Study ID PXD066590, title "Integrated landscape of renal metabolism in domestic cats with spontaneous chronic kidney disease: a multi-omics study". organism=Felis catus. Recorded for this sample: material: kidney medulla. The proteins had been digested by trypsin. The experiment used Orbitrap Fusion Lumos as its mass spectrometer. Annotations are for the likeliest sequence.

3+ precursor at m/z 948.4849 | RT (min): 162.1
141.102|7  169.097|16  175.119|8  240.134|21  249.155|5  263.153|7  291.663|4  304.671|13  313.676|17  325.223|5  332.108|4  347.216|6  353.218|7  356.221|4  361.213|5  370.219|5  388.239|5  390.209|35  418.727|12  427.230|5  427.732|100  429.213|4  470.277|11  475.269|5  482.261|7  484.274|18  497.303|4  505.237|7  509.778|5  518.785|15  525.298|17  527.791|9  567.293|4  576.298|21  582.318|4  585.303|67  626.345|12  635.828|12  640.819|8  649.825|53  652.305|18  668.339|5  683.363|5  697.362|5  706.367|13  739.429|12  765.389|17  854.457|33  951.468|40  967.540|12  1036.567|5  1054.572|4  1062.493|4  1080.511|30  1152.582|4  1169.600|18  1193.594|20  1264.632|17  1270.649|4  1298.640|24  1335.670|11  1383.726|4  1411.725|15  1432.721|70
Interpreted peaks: 175.119 y1 | 390.209 y3 | 505.237 y4 | 652.305 y5 | 765.389 y6 | 951.468 y7 | 1080.511 y8 | 1193.594 y9 | 1264.632 y10 | 1335.670 y11 | 668.339 y11^2 | 1432.721 y12 | 388.239 b2 | 525.298 b3 | 263.153 b3^2 | 626.345 b4 | 313.676 b4^2 | 739.429 b5 | 370.219 b5^2 | 854.457 b6 | 427.732 b6^2 | 967.540 b7 | 484.274 b7^2 | 1054.572 b8 | 527.791 b8^2 | 1169.600 b9 | 585.303 b9^2 | 1298.640 b10 | 649.825 b10^2 | 1411.725 b11 | 706.367 b11^2 | 1062.493 y8-H2O | 304.671 b4-H2O^2 | 361.213 b5-H2O^2 | 418.727 b6-H2O^2 | 475.269 b7-H2O^2 | 1036.567 b8-H2O | 518.785 b8-H2O^2 | 576.298 b9-H2O^2 | 640.819 b10-H2O^2 | 697.362 b11-H2O^2 | 497.303 a3 | 1270.649 a10 | 1383.726 a11 | 141.102 internal PA-CO | 169.097 internal PA | 240.134 internal PAA | 332.108 internal SDE | 353.218 internal LPAA | 429.213 internal LEW | 482.261 internal PAALE
First choice: [TMT6plex]-GTHTLDLSDELPAALEWIFDSQR, probability 0.99
Elemental formula: C124[13C]4H196N31[15N]O41
Explained intensity: 92%
Backbone bonds with an ion: 20 of 22
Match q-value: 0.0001
Protein's organism: Felis catus
Measured neutral mass: 2842.433 Da